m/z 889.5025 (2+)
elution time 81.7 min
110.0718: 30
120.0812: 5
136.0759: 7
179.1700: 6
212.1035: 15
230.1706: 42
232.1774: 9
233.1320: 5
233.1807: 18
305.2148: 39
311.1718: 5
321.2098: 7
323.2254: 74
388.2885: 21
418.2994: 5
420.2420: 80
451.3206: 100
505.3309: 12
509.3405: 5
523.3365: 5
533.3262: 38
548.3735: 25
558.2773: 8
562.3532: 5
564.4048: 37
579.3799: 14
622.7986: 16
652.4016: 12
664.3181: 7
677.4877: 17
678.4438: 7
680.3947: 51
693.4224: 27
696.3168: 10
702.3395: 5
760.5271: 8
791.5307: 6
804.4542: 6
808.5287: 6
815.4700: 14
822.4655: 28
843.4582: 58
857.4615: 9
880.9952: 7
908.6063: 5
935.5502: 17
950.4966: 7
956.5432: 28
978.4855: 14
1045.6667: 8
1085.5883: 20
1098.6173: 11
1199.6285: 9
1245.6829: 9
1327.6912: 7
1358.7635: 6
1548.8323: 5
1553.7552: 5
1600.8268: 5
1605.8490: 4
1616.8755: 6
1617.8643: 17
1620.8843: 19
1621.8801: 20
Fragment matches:
451.3206	y1
420.2420	b1
843.4582	b4
680.3947	b3
305.2148	tag ion
533.3262	b2
956.5432	b5
822.4655	y4
693.4224	y3
1085.5883	b6
935.5502	y5
579.3799	y2
505.3309	a2
652.4016	a3
1098.6173	y6
1245.6829	y7
1199.6285	b7
136.0759	Imm-Y
880.9952	precursor-NH3^2+
1327.6912	b8
1358.7635	y8
804.4542	y4-H2O
562.3532	y2-NH3
120.0812	Imm-F
Sequences that fit:
- [TMTpro]-DIFYIENQK[TMTpro] - 0.99
Modified residues: a TMTpro tag on the N-terminus and a TMTpro tag on K9
Formula: C70[13C]14H130N14[15N]4O23
Mass error: -0.2 ppm
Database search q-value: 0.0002
Protein match: Phosphorylated adapter RNA export protein (PHAX, Q9H814)
Organism: Homo sapiens
Neutral mass: 1776.990 Da
Stretches of unproven order: none

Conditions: Sample details: organism: Homo sapiens; influenza A virus; strain: A549; material: cells; fraction: F13. Peptides were generated by digestion with trypsin. The fragments were produced by HCD.